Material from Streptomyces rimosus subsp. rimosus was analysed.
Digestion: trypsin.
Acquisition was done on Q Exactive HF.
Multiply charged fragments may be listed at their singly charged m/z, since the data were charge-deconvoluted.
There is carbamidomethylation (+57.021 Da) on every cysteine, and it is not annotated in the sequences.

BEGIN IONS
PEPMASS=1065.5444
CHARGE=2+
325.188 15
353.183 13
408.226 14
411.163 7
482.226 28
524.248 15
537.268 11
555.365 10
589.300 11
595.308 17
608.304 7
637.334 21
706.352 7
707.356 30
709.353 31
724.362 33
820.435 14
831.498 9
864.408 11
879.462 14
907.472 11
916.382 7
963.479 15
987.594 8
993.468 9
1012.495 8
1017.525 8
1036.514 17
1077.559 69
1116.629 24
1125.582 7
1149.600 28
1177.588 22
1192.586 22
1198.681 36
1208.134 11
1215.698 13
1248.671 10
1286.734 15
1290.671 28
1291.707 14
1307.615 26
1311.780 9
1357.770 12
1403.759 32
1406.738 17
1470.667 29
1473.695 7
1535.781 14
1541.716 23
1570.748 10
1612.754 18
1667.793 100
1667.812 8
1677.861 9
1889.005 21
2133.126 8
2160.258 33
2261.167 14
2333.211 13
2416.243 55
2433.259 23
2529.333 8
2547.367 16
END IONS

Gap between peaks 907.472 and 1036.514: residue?
The peaks are 129.042 apart, matching glutamate (E) with residue mass 129.043.

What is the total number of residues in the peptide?
Number of residues: 20.

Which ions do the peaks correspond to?
707.36 is y6 | 820.44 is y7 +L | 907.47 is y8 +S | 1036.51 is y9 +E | 1149.60 is y10 +I | 1248.67 is y11 +V | 1406.74 is y13 +GT | 1535.78 is y14 +E | 353.18 is b4 | 482.23 is b5 +E | 595.31 is b6 +I | 864.41 is b9-H2O | 963.48 is b10-H2O | 325.19 is a4

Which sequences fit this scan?
  (-17.03)-QGAIEIEGTVIESLPNAMFK	0.99

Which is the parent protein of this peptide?
Translation initiation factor IF-1 (infA, A0ABY3Z572), residues 5 to 24.

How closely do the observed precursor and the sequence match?
The theoretical m/z is 1065.5430, which gives an error of +1.3 ppm.

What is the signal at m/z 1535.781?
m/z: 1535.781 | Ion: y14 | Description: the last 14 residues (EGTVIESLPNAMFK), charge 1+